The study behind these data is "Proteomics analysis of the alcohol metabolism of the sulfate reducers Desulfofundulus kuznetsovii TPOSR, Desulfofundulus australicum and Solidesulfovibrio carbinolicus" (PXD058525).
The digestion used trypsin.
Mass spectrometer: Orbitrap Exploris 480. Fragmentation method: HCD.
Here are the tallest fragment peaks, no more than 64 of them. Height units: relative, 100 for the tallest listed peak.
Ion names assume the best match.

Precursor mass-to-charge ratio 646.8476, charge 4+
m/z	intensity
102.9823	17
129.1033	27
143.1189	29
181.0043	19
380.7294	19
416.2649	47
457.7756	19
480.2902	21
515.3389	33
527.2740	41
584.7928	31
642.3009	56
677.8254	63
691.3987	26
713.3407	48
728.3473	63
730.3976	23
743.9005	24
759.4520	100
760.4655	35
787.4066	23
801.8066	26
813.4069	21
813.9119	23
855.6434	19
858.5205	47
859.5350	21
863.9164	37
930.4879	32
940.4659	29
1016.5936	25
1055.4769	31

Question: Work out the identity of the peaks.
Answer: [(480.2902, "b9^2"), (527.2740, "y5"), (584.7928, "y11^2"), (642.3009, "y6"), (677.8254, "y13^2"), (713.3407, "y7"), (728.3473, "y14^2"), (759.4520, "b7"), (813.4069, "y16^2"), (813.9119, "y16^2 isotope"), (858.5205, "b8"), (863.9164, "y17^2"), (940.4659, "y9"), (1016.5936, "b10"), (1055.4769, "y10")]

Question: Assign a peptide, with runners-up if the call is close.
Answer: LRGYVGLVTGLTADLDNLADHSGAR
Confidence: almost certain

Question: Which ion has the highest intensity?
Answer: m/z 759.4520 is b7: the first 7 residues (LRGYVGL), charge 1+.

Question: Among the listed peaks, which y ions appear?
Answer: y5, y6, y7, y9, y10, y11, y13, y14, y16 and y17.

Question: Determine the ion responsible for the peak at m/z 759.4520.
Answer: The m/z 759.4520 peak is b7, meaning the first 7 residues (LRGYVGL), charge 1+.